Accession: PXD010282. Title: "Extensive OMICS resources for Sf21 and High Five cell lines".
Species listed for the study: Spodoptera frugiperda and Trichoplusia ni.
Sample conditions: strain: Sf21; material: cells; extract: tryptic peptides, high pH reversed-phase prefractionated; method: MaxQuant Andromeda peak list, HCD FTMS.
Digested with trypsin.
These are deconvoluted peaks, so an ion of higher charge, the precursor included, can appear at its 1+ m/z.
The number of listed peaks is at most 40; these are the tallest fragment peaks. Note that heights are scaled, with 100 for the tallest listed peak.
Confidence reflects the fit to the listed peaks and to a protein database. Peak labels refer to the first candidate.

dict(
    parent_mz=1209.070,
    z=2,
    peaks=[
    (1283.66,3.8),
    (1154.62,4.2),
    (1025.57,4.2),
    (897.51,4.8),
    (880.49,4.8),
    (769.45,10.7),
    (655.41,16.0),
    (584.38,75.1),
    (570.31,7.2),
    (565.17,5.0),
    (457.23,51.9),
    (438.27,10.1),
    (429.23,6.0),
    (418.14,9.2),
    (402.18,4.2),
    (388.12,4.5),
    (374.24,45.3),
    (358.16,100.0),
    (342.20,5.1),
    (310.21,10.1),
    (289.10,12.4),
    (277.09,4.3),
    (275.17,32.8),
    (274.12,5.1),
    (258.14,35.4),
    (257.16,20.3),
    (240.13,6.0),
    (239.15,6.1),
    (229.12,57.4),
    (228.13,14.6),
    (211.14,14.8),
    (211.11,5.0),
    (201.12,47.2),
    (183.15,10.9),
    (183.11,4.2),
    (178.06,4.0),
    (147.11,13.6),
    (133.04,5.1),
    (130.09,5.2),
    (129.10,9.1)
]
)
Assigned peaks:
  147.11 y1
  275.17 y2
  374.24 y3
  584.38 y5
  655.41 y6
  769.45 y7
  897.51 y8
  1025.57 y9
  1154.62 y10
  1283.66 y11
  229.12 b2
  358.16 b3
  457.23 b4
  570.31 b5
  129.10 y1-18
  130.09 y1-17
  257.16 y2-18
  258.14 y2-17
  880.49 y8-17
  211.11 b2-18
  201.12 a2
  429.23 a4
  183.15 int(PI-28)
  211.14 int(PI)
  228.13 int(VQ)
  274.12 int(IC[Carbamidomethyl])
  277.09 int(EM[Oxidation])
  289.10 int(C[Carbamidomethyl]Q)
  310.21 int(PIV)
  342.20 int(IEV)
  402.18 int(IC[Carbamidomethyl]Q)
  418.14 int(C[Carbamidomethyl]QE)
  438.27 int(PIVQ)
  565.17 int(C[Carbamidomethyl]QEM[Oxidation])
  133.04 imm. C(cam)
Call: DIEVIC[Carbamidomethyl]QEM[Oxidation]EEQQNAPIVQK
Confidence: 0.99
PTMs: carbamidomethylation on C6 and oxidation on M9; Formula: C100H165N27O38S2; Theoretical neutral mass: 2416.1250 Da; Matched intensity: 96%; Bond coverage: 14 of 19; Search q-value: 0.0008; Order taken from the database: D1-I2, C6-M9, P16-I17